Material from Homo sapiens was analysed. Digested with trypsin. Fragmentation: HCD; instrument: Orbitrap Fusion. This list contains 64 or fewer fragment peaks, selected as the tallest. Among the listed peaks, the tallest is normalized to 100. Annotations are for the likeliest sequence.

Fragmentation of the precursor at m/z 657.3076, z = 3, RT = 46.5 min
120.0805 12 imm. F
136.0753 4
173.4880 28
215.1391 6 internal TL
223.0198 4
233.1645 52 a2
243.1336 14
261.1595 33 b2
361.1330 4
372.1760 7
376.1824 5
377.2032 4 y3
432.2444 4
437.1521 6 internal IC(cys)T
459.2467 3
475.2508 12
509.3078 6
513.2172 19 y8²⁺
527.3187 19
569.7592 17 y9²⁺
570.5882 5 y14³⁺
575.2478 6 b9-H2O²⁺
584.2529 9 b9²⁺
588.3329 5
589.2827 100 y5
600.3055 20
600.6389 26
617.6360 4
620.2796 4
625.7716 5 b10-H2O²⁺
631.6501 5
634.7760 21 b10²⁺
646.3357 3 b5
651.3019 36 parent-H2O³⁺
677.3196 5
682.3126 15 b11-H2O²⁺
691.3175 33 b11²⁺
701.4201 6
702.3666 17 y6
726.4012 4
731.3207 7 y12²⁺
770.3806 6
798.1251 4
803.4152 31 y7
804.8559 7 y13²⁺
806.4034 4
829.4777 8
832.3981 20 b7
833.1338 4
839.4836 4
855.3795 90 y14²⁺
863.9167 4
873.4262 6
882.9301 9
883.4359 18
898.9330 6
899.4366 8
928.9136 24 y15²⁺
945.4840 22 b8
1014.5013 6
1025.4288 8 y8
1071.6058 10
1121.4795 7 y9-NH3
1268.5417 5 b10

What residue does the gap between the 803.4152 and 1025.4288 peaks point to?
The separation is 222.0136, consistent with cysteine (C) with cysteinylation at residue mass 222.0133.

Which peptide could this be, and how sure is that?
LFTFHADIC(cys)TLPDTEK (good)